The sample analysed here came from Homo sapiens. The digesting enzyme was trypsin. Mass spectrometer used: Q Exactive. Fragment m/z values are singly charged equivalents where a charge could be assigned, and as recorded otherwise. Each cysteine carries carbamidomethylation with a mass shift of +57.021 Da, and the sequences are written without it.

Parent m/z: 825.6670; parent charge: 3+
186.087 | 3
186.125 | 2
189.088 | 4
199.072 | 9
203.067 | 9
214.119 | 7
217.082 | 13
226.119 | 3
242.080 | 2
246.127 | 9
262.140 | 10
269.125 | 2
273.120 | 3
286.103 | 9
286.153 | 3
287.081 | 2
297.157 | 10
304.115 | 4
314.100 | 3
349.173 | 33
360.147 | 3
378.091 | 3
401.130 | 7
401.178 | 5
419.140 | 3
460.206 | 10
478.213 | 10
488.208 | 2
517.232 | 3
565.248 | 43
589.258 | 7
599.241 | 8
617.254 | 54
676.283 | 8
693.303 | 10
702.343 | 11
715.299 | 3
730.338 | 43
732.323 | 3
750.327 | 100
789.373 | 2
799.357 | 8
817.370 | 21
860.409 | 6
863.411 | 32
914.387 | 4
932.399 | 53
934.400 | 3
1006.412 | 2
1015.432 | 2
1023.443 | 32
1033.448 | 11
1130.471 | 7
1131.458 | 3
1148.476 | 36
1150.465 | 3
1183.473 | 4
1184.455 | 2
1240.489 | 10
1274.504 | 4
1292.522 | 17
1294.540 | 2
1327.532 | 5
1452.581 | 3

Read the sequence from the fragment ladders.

The neutral mass is 2473.979 Da for the 3+ precursor at m/z 825.6670.

y ladder from the C-terminus, baseline water + proton = 19.018:
y2 262.140: +243.122 = a gap that fits D + K, or R + S (order open)
y3 349.173: +87.033 = S
y4 478.213: +129.040 = E
y5 565.248: +87.035 = S
y6 693.303: +128.055 = Q
y7 750.327: +57.024 = G
y8 863.411: +113.084 = L/I
y9 1023.443: +160.032 = C(+57.02)
y10 1183.473: +160.030 = C(+57.02)
y11 1240.489: +57.016 = G
y12 1327.532: +87.043 = S
MH+ - last y ion: 1147.45 = a stretch that the mass alone does not identify

For the b series, read from the N-terminus and start from a proton (1.007):
b2 286.153: +285.146 = a gap that fits E + R, or V + W (order open)
b3 401.178: +115.025 = D
b4 488.208: +87.030 = S
b5 617.254: +129.046 = E
b6 730.338: +113.084 = L/I
b7 817.370: +87.032 = S
b8 932.399: +115.029 = D
b9 1033.448: +101.049 = T
b10 1148.476: +115.028 = D
b12 1292.522: +144.046 = a gap that fits G + S (order open)

Result: {285.146}DSELSDTDSGCCLGQSES{243.122}, incomplete where a mass is shown. Each L may be isoleucine.

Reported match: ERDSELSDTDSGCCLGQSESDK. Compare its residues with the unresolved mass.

285.146 Da is ER, whose residues add up to 285.144.
243.122 Da is DK, whose residues add up to 243.122.
The whole peptide comes to 2473.981 Da, against 2473.979 measured.

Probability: 0.98
Annotation: y7 at 750.327 | b5 at 617.254 | b8 at 932.399 | b6 at 730.338 | y5 at 565.248 | b10 at 1148.476 | y3 at 349.173 | y9 at 1023.443 | y8 at 863.411 | b7 at 817.370 | b12 at 1292.522 | int(SE) at 217.082 | b9 at 1033.448 | a6 at 702.343 | y4 at 478.213 | y4-H2O at 460.206 | y2 at 262.140 | y11 at 1240.489 | y6 at 693.303 | int(SDT-H2O) at 286.103 | int(SE-H2O) at 199.072 | int(DS) at 203.067 | y6-NH3 at 676.283 | b5-H2O at 599.241 | b7-H2O at 799.357 | b10-H2O at 1130.471 | a5 at 589.258 | b3 at 401.178 | y12 at 1327.532 | y10 at 1183.473 | b8-H2O at 914.387 | b12-H2O at 1274.504 | int(SE-CO) at 189.088 | int(SDT) at 304.115 | b10-NH3 at 1131.458 | int(GQS) at 273.120 | b9++ at 517.232 | int(GCC) at 378.091 | int(SDTD) at 419.140 | int(GQ) at 186.087 | y7-H2O at 732.323 | b2 at 286.153 | y9-NH3 at 1006.412 | a7 at 789.373 | b9-H2O at 1015.432 | b2-NH3 at 269.125 | b4 at 488.208